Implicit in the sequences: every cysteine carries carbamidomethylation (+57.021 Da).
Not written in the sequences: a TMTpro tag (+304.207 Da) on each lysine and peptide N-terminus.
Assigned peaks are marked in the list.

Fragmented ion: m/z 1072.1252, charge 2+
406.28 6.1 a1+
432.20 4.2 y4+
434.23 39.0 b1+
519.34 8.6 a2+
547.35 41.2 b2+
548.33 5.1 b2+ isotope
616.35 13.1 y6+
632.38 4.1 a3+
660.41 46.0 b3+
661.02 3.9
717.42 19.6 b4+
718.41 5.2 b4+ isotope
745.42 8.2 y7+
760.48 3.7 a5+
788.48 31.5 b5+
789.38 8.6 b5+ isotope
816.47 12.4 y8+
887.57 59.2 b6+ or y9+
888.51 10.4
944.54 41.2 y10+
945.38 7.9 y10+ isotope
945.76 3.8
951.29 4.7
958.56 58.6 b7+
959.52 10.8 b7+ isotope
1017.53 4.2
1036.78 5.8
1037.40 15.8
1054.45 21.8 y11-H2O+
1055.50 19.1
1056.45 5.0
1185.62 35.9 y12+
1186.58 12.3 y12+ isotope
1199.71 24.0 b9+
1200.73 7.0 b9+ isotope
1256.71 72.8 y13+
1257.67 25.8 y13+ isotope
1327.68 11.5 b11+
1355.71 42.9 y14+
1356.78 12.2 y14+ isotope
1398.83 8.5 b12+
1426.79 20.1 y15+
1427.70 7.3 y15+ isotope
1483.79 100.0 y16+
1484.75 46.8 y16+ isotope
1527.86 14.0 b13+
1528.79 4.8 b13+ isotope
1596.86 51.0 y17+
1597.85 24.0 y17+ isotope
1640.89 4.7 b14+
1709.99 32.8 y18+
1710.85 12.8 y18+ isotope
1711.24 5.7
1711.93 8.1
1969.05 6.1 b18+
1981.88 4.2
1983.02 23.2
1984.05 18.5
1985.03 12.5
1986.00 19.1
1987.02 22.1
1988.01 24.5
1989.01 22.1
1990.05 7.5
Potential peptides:
1. EIIGAVALQGAAELASAVR (prob. 99%)
Chemical formula: C88[13C]7H164N24[15N]2O29; Theoretical neutral mass: 2142.2333 Da; Explained intensity: 81%; Backbone bonds with an ion: 14 of 18; Protein match: Transcriptional regulator, TetR family (KY5_3436c, A0A291QAH8); Location: 59-77; Order not fixed by the main ion series: L8-Q9, G10-A11, S16-V18

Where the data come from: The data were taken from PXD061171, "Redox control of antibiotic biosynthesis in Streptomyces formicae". Sample source (organism): Streptomyces formicae. Sample conditions: material: whole-cell biomass; medium: SFM agar; time: 5 days growth. For digestion, trypsin was used. Instrument: Orbitrap Eclipse, CID. Low-resolution MS/MS; allow 0.5 m/z on fragment masses.